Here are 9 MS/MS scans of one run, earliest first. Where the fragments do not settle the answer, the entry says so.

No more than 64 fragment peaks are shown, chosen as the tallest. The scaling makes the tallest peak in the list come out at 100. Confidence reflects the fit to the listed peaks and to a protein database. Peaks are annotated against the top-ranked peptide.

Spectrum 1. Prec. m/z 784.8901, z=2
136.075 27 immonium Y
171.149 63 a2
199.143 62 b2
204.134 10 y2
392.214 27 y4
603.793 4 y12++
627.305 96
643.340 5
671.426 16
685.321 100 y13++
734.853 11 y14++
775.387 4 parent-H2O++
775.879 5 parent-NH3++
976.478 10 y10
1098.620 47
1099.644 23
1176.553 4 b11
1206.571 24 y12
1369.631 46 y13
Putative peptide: VVYTENAARGDTSGK at M+1
Probability: 0.90
Calculated monoisotopic mass: 1566.7638 Da; Share of listed intensity explained: 68%; Order taken from the database: T4-E5, N6-D11, T12-S13, G14-K15

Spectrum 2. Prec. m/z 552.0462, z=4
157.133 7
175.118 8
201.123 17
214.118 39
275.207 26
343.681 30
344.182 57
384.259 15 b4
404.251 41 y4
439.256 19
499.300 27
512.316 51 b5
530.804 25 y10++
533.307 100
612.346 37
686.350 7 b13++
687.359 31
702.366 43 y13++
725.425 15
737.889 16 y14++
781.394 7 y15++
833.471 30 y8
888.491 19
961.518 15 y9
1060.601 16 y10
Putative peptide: KALAQMSADDIVQSVKDSGLK at M+1
Probability: 0.90
Calculated monoisotopic mass: 2203.1518 Da; Share of listed intensity explained: 38%; Order taken from the database: K1-A4, D9-I11, S14-D17, S18-K21

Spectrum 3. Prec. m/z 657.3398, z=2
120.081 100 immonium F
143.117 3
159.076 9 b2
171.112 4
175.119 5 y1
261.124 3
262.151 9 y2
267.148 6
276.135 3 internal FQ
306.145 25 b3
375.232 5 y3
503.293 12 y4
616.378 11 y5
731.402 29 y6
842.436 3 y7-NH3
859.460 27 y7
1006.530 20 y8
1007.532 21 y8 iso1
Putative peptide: TGFFQDIQLSR at M+2
Probability: 0.99
Calculated monoisotopic mass: 1310.6619 Da; Share of listed intensity explained: 95%; Order taken from the database: T1-G2

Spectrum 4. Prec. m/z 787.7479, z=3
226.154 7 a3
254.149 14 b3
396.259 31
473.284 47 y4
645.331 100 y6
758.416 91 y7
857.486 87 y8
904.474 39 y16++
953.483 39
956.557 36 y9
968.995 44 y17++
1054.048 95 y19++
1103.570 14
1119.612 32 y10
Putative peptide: GPVGLEGLTC[Carbamidomethyl]EKYVVIGDGQLR at M+1
Probability: 0.90
Calculated monoisotopic mass: 2359.2206 Da; Share of listed intensity explained: 88%; Order taken from the database: G1-V3, G4-L5, G7-K12, G17-D18, G19-R22

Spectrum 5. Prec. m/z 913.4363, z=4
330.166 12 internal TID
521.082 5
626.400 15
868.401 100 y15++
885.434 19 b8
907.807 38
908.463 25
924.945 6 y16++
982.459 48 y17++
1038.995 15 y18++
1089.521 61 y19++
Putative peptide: EVDGVKQEPFEN[Deamidated]VTIDIPEESQGKVM[Oxidation]EEMGLR at M+1
Probability: 0.40
Could also be: EVDGVKQEPFENVTIDIPEESQGKVM[Oxidation]EEMGLR at M+2 [0.15]; something unlisted [0.45]
The extra dalton could be deamidation or an isotope peak.

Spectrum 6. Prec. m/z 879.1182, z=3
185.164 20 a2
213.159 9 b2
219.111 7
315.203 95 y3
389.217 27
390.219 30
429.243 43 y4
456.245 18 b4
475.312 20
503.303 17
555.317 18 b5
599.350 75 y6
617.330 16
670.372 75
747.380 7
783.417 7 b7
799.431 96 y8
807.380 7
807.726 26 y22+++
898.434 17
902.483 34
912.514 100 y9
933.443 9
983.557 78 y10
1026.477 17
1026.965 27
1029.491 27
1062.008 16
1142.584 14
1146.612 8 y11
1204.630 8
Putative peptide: VLDQVDLDM[Oxidation]INTNYALEAGLNPAK at M+2
Probability: 0.80
Could also be: something unlisted [0.20]

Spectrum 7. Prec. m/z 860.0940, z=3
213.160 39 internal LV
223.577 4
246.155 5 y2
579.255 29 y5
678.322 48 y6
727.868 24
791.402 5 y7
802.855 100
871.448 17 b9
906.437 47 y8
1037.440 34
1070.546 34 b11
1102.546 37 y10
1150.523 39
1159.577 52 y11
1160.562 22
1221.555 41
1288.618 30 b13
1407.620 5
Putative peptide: LATSGEQALAQM[Oxidation]AEGPVDLVMSDAR at M+2
Probability: 0.90
Calculated monoisotopic mass: 2575.2258 Da; Share of listed intensity explained: 56%; Order taken from the database: L1-L9, A10-Q11, M12-A13, P16-V17, M21-D23, A24-R25

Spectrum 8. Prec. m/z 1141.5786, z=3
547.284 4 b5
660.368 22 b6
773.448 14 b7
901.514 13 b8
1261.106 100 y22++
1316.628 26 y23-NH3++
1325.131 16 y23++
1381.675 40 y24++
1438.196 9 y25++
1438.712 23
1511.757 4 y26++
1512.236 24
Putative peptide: GKDVFIIQPTC[Carbamidomethyl]APTNDNLMELVVMADAFRR at M+1
Probability: 0.60
Could also be: something unlisted [0.40]

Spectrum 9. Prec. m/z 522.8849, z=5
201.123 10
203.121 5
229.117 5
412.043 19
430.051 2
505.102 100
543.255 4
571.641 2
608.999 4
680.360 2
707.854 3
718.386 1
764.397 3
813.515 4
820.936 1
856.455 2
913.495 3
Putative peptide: no confident match

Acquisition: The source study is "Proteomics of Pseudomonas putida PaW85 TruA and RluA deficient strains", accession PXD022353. Sample source (organism): Pseudomonas putida KT2440. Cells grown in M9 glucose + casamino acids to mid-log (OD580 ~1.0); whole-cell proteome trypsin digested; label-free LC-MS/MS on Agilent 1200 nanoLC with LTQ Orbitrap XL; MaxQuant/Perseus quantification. The sample: strain: PaW85 (KT2440 isogenic); material: whole cells; genotype: rluA deletion; medium: M9 glucose + casamino acids; time: mid-log phase. Enzyme used for proteolysis: trypsin. Acquisition instrument: LTQ Orbitrap XL.